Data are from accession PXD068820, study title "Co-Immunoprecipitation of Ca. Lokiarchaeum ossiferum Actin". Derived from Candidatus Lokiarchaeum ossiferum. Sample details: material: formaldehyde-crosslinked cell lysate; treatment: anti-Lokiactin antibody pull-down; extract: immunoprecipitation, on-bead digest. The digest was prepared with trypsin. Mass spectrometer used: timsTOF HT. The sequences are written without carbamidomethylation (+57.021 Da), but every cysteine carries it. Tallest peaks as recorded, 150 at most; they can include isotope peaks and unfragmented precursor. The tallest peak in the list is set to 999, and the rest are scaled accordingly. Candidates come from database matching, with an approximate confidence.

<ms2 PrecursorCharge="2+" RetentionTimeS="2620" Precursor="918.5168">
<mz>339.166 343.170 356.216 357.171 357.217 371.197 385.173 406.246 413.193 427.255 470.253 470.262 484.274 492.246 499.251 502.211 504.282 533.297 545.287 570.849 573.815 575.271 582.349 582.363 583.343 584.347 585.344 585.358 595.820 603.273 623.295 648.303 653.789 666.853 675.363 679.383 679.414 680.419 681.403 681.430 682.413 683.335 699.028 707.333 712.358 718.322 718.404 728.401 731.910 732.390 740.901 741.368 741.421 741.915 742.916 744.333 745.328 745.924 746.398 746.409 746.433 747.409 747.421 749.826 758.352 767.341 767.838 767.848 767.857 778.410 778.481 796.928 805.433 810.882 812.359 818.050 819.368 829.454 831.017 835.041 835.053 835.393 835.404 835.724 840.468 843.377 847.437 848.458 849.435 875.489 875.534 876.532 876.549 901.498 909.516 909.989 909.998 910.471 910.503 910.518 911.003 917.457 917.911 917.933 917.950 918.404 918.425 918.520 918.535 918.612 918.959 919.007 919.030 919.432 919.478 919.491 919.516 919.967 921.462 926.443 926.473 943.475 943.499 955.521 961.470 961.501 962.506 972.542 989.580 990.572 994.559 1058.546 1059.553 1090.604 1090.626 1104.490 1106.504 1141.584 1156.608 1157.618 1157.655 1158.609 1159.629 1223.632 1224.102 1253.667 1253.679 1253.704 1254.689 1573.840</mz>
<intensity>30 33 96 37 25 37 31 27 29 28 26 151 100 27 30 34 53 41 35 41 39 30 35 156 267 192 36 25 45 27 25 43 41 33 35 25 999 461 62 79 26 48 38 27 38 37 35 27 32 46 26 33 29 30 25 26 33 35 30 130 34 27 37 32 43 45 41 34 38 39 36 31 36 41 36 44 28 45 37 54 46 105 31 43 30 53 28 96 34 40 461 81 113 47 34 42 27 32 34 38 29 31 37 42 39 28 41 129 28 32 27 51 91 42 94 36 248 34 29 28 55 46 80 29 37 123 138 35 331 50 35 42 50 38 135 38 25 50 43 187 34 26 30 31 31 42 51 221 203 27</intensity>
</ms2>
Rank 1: LIEAGVYTNPVPPPAAVK
Probability correct: 99%
Molecular formula: C86H138N20O24; Monoisotopic mass: 1835.0193 Da; Explained intensity: 50%; Cleavages seen: 11 of 17; Observed mass: 1835.019 Da; Residues whose order the peaks leave open: P13-K18
Explained peaks: b3 at 356.216 | b3 iso1 at 357.217 | b4 at 427.255 | b5 at 484.274 | y6 at 582.363 | b6 at 583.343 | b6 iso1 at 584.347 | y7 at 679.414 | y7 iso1 at 680.419 | b7-H2O at 728.401 | y15-H2O++ at 731.910 | y15-NH3++ at 732.390 | y15++ at 740.901 | b7 at 746.409 | b7 iso1 at 747.409 | y8 at 778.481 | y16-NH3++ at 796.928 | y16++ at 805.433 | b8-H2O at 829.454 | y9 at 875.534 | y9 iso1 at 876.532 | precursor-H2O++ at 909.516 | precursor-NH3++ at 909.998 | precursor-NH3++ iso1 at 910.503 | precursor-NH3++ iso2 at 911.003 | precursor++ at 918.520 | b9-H2O at 943.499 | b9 at 961.501 | b9 iso1 at 962.506 | y10-NH3 at 972.542 | y10 at 989.580 | b10 at 1058.546 | b10 iso1 at 1059.553 | y11 at 1090.626 | b11 at 1157.618 | y12 at 1253.679 | b12 at 1254.689 | b16-NH3 at 1573.840